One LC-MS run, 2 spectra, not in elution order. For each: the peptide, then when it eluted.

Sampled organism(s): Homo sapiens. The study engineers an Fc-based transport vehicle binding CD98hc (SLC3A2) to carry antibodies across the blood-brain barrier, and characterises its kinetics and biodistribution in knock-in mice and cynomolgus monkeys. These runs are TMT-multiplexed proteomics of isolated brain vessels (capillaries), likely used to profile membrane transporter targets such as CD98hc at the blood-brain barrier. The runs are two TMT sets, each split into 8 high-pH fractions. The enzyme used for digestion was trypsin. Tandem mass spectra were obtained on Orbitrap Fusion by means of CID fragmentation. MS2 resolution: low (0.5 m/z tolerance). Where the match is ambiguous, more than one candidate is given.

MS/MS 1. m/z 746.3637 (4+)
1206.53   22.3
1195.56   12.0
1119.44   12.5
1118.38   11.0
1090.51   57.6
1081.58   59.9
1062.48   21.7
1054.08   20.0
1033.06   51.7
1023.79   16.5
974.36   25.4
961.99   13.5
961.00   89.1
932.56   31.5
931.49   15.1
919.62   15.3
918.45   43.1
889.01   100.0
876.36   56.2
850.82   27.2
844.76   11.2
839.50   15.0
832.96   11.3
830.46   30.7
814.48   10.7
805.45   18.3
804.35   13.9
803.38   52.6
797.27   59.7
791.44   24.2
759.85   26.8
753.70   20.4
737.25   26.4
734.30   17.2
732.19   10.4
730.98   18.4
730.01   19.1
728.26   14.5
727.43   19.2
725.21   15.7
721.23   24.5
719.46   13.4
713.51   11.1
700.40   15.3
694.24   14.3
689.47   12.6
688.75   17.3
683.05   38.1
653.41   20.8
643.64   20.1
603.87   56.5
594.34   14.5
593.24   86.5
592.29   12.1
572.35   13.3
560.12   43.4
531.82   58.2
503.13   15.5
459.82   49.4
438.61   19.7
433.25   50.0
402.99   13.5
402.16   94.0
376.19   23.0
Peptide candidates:
  [TMT6plex]-C[Carbamidomethyl]SSLGAAWGSPC[Carbamidomethyl]TLC[Carbamidomethyl]QVDPIC[Carbamidomethyl]GK[TMT6plex]	0.99
Assigned peaks: y1 +K[TMT6plex] at 376.19, y2 +G at 433.25, y3 +C[Carbamidomethyl] at 593.24, y5 +PI at 803.38, y5^2+ at 402.16, y6 +D at 918.45, y6^2+ at 459.82, y9^2+ +C[Carbamidomethyl]QV at 653.41, y13^2+ at 889.01, y14^2+ +S at 932.56, y15^2+ +G at 961.00, y16^2+ +W at 1054.08, b5 at 734.30, b6 +A at 805.45, b7 +A at 876.36, b8 +W at 1062.48, b9 +G at 1119.44, b10 +S at 1206.53, b14^2+ at 839.50, b17^2+ +C[Carbamidomethyl]QV at 1033.06, b18^2+ +D at 1090.51, b20^2+ +PI at 1195.56, b14-H2O^2+ at 830.46, b16-H2O^2+ at 974.36, b18-H2O^2+ at 1081.58, y3 isotope at 594.34, y5 isotope at 804.35
tR = 137.9 min

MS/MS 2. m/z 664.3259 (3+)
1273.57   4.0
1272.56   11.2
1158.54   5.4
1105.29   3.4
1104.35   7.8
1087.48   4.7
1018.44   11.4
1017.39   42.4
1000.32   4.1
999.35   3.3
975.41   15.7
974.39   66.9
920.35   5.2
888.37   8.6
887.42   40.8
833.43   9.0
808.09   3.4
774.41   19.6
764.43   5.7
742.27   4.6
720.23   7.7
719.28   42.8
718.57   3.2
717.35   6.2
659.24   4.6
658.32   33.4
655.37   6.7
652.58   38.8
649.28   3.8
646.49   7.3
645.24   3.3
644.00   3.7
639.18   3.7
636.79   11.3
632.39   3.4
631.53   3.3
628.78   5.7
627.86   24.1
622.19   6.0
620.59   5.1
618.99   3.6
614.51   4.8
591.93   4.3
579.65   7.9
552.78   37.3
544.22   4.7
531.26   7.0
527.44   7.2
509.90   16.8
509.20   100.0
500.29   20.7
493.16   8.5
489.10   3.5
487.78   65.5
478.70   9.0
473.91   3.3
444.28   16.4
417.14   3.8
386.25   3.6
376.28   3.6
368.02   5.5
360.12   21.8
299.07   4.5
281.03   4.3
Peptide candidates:
  [TMT6plex]-PGFWGLSPSNPEGC[Carbamidomethyl]TR	0.99
Assigned peaks: y4 at 493.16, y5 +E at 622.19, y6 +P at 719.28, y6^2+ at 360.12, y7^2+ +N at 417.14, y8 +S at 920.35, y9 +P at 1017.39, y9^2+ at 509.20, y10 +S at 1104.35, y10^2+ at 552.78, b3 +[TMT6plex]-PGF at 531.26, b4 +W at 717.35, b5 +G at 774.41, b6 +L at 887.42, b6^2+ at 444.28, b7 +S at 974.39, b7^2+ at 487.78, b9 +PS at 1158.54, b10 +N at 1272.56, b10^2+ at 636.79, y9-H2O at 999.35, y9-NH3 at 1000.32, y9-H2O^2+ at 500.29, b10-H2O^2+ at 627.86, parent-H2O^3+ at 658.32, y6 isotope at 720.23, b6 isotope at 888.37, b7 isotope at 975.41, y9 isotope at 1018.44, y10 isotope at 1105.29, b10 isotope at 1273.57
tR = 108.4 min